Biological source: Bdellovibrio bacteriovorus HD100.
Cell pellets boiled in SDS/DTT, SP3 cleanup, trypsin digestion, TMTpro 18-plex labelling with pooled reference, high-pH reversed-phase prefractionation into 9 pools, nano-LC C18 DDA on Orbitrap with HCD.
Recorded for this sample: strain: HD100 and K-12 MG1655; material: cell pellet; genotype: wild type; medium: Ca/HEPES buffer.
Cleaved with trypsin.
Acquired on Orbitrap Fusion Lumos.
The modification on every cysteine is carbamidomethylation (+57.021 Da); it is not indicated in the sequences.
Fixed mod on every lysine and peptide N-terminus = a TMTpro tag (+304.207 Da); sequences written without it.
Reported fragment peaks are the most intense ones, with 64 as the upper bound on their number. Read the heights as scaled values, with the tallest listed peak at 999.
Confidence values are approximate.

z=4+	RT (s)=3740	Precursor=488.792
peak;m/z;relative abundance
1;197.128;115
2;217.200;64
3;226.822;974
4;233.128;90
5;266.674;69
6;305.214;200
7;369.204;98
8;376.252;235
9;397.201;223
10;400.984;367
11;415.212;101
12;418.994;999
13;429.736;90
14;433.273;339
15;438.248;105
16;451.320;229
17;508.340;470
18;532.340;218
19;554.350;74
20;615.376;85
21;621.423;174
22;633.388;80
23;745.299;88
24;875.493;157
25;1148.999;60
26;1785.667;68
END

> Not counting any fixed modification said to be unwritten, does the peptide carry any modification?
None to report.

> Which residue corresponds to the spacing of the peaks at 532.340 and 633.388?
The gap is 101.048, which matches threonine (T), residue mass 101.048.

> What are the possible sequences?
QVTNQPYPVIGK
Certainty: confident, 99%

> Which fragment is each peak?
451.320: y1
508.340: y2
621.423: y3
433.273: b1
532.340: b2
633.388: b3
875.493: b5
615.376: b3-18
305.214: whole tag

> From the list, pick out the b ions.
b1, b2, b3 and b5.

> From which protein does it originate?
Putative pilus assembly transmembrane protein (PilQ, Q6MRH2), residues 363 to 374.

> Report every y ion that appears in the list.
y1, y2 and y3.